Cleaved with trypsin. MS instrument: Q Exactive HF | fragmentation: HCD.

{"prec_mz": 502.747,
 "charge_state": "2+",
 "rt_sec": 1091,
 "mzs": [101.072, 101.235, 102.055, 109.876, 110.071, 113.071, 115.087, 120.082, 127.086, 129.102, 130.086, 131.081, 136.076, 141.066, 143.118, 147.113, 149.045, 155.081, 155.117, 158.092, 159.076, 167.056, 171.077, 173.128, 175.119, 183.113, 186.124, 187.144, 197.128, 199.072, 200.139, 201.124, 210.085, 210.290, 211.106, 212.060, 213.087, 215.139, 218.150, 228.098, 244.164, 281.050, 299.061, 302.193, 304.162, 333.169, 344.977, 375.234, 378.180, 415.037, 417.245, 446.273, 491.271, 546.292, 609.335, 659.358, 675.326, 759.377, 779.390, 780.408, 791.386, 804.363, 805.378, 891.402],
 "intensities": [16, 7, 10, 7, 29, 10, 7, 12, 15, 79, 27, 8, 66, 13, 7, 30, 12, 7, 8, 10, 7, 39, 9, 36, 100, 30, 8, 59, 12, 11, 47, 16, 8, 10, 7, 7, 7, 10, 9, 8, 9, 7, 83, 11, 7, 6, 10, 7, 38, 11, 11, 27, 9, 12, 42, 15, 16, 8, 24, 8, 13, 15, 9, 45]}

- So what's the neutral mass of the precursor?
  1003.479 Da, obtained as 2 × (m/z − 1.00728).

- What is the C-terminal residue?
  R, that is, arginine.

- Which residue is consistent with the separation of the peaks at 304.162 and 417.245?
  Measured gap 113.083 versus residue mass 113.084: a match to leucine or isoleucine (L/I).

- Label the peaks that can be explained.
  175.119 = y1 +R, 304.162 = y2 +E, 417.245 = y3 +I, 546.292 = y4 +E, 675.326 = y5 +E, 804.363 = y6 +E, 891.402 = y7 +S, 201.124 = b2 +LS, 158.092 = y1-NH3, 183.113 = b2-H2O, 173.128 = a2, 102.055 = imm(E)

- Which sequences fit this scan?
  LSEEEIER
Assignment confidence: confident, 99%

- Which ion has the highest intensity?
  You are looking at y1 at m/z 175.119, which corresponds to the last residue (R), charge 1+.

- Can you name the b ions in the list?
  b2.

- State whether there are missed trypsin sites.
  No missed sites.

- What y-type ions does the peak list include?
  y1, y2, y3, y4, y5, y6 and y7.